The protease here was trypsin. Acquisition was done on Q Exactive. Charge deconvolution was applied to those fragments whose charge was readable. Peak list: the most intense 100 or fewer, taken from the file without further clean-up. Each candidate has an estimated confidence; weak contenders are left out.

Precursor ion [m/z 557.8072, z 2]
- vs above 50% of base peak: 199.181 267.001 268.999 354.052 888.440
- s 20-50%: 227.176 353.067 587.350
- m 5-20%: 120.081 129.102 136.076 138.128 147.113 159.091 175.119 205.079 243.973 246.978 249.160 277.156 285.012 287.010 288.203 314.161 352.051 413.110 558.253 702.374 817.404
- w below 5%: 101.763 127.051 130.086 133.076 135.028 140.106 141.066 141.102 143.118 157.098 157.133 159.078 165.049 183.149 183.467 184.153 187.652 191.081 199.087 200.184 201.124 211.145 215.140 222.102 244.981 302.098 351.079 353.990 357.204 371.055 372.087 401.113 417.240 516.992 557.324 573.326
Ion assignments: y1+ +R at 175.119, y2+ +I at 288.203, y5+ +AVE at 587.350, y6+ +D at 702.374, y7+ +D at 817.404, y8+ +A at 888.440, b2+ +LI at 227.176, a2+ at 199.181, int ADD at 302.098, a2+ M+1 at 200.184
Possible identities:
1. LIADDAVEIR [very high, 99%]
Monoisotopic mass: 1113.6030 Da | Mass error: -2.8 ppm | Matched intensity: 32% | Bond coverage: 6 of 9 | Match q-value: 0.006 | Precursor neutral mass: 1113.600 Da | Order not shown by the fragments: A6-E8